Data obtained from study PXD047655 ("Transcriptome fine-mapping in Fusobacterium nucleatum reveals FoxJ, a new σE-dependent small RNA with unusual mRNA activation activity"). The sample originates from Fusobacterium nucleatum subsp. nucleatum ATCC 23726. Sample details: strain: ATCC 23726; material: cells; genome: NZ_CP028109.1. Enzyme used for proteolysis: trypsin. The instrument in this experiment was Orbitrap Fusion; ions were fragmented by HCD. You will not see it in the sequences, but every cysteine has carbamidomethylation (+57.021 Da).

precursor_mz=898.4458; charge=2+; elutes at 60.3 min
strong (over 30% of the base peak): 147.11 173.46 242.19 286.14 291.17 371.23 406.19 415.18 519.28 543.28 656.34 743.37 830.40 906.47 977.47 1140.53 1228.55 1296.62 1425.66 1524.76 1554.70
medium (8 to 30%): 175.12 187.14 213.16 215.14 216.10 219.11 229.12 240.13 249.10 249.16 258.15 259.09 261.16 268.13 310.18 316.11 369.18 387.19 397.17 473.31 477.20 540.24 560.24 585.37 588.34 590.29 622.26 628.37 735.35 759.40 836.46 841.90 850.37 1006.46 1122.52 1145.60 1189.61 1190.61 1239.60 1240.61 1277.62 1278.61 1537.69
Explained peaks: 147.11 y1, 229.12 int ID, 240.13 int KE-H2O, 242.19 b2, 258.15 int KE, 259.09 int EE, 268.13 int EGV-H2O, 286.14 int EGV, 291.17 y3, 316.11 int EEG, 369.18 int KEE-H2O, 371.23 b3, 387.19 int KEE, 406.19 y4, 415.18 int EEGV, 519.28 y5, 656.34 y6, 743.37 y7, 830.40 y8, 841.90 y15²⁺, 977.47 y9, 1122.52 y10-H2O, 1140.53 y10, 1239.60 y11, 1240.61 y11+i, 1277.62 b11, 1278.61 y12-H2O, 1296.62 y12, 1425.66 y13, 1537.69 y14-NH3, 1554.70 y14
Likeliest peptide: IKEEGVYFSSHIDGSK
Conf.: 99%
Elemental formula: C80H122N20O27; Precursor error: -1.0 ppm; Matched intensity: 63%; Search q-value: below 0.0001; Protein: Queuine tRNA-ribosyltransferase (tgt, Q8RDN0); Protein positions: 108-123; Organism: Fusobacterium nucleatum; Neutral mass: 1794.877 Da; Residues whose order the peaks leave open: G14-S15